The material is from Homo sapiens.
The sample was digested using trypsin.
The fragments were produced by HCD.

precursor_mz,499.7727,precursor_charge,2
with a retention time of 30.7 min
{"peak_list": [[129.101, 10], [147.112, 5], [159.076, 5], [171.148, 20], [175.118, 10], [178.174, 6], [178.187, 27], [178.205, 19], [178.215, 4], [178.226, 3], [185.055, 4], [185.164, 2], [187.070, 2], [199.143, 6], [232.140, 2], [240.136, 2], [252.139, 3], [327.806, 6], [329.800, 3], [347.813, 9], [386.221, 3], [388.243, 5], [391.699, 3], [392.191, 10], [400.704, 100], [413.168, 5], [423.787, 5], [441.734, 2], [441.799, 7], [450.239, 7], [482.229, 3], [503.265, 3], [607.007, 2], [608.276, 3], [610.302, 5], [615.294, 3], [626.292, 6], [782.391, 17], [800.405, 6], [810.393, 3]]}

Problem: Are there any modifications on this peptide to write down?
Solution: No, none.

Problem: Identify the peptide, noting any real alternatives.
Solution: VVPAEDGRR (confidence 0.90)

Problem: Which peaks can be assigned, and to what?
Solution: y1 175.12; y3 388.24; y4 503.27; y4^2 252.14; y7 800.41; y7^2 400.70; y8^2 450.24; b2 199.14; y5-NH3 615.29; y7-H2O 782.39; y7-H2O^2 391.70; y7-NH3^2 392.19; y8-NH3^2 441.73; a2 171.15; int(PAED) 413.17; int(PAEDGR) 626.29

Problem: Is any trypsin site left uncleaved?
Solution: Yes, 1; the enzyme did not cut after R8.

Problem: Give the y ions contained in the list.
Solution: y1, y3, y4, y7 and y8.

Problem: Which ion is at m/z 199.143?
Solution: The ion b2 gives the peak at m/z 199.143; it corresponds to the first 2 residues (VV), charge 1+.

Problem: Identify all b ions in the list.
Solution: b2.